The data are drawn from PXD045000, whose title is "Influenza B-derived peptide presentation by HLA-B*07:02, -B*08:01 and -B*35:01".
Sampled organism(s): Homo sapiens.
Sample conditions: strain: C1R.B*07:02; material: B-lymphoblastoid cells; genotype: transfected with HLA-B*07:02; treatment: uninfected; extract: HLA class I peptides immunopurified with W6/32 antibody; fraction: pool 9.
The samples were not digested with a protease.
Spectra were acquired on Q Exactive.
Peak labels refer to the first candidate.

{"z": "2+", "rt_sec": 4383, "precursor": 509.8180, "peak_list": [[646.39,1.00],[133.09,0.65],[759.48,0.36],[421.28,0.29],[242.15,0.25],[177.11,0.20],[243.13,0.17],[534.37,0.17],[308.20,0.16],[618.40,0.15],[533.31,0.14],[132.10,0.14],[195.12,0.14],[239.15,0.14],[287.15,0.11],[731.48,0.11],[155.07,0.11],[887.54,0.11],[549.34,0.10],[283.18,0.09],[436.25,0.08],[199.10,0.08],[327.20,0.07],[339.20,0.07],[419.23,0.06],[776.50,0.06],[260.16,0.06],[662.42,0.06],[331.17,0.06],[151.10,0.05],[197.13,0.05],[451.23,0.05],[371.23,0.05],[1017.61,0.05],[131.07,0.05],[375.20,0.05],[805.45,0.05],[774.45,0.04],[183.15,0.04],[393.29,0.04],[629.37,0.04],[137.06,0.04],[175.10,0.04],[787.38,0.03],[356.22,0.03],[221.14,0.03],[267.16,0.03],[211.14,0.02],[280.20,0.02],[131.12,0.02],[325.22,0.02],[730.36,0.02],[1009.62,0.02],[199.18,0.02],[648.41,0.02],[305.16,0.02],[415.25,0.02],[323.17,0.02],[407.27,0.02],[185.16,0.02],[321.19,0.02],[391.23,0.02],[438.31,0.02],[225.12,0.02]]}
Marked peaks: 132.10: y1, 183.15: a2, 211.14: b2, 242.15: y2-18, 243.13: y2-17, 260.16: y2, 308.20: internal-PPI, 321.19: b3-18, 323.17: internal-PQP, 339.20: b3, 356.22: y3-17, 419.23: b4-17, 421.28: internal-PPIL, 436.25: b4, 533.31: b5, 549.34: internal-PPILQ, 618.40: a6, 629.37: b6-17, 646.39: b6, 731.48: a7, 759.48: b7, 887.54: b8
Peptide candidates:
1) IPQPPILQL [0.99]
Modifications: none | Formula: C49H83N11O12 | Calculated mass: 1017.6223 Da | Precursor error: -0.8 ppm | Backbone bonds with an ion: 7 of 8 | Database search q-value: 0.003 | Protein: Protein transport protein Sec24A (SEC24A, O95486) | Position in protein: 965-973 | Measured neutral mass: 1017.621 Da | Order not fixed by the main ion series: I1-P2